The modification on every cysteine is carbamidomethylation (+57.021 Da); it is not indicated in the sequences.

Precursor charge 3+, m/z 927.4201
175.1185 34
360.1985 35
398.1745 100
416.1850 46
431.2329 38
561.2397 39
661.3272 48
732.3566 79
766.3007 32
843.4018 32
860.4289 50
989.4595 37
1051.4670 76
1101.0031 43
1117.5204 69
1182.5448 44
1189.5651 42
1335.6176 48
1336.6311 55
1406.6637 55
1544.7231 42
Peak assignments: none made
Interpretation: no reliable match
Precursor neutral mass: 2779.238 Da

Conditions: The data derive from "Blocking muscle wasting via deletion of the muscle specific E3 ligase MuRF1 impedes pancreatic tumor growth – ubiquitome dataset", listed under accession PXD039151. Sample species: Mus musculus. Conditions of this sample: material: tibialis anterior muscle (pooled); extract: diGly (K-ε-GG) ubiquitin remnant peptide enrichment. Peptides were produced with trypsin as the protease. MS/MS on Orbitrap Fusion Lumos, fragmentation by HCD.